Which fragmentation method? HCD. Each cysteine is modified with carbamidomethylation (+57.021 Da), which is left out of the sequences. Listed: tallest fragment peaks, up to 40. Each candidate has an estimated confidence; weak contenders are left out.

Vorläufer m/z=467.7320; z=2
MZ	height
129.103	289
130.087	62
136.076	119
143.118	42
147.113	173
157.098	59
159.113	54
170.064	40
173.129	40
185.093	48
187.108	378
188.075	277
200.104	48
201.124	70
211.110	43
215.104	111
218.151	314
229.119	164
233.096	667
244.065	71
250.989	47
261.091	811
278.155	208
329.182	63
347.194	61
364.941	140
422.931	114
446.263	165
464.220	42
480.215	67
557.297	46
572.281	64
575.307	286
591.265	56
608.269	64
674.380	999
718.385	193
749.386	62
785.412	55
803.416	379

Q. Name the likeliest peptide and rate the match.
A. MEVEVEAK [very strong]

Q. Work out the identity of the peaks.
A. {"129.10": "y1-H2O+", "130.09": "y1-NH3+", "147.11": "y1+", "201.12": "y2-NH3+", "211.11": "internal EV-H2O", "218.15": "y2+", "229.12": "internal EV", "233.10": "a2+", "261.09": "b2+", "329.18": "y3-H2O+", "347.19": "y3+", "446.26": "y4+", "557.30": "y5-H2O+", "575.31": "y5+", "674.38": "y6+", "785.41": "y7-H2O+", "803.42": "y7+"}

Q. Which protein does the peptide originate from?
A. E3 ubiquitin-protein ligase MYLIP (MYLIP, Q8WY64), residues 13 to 20.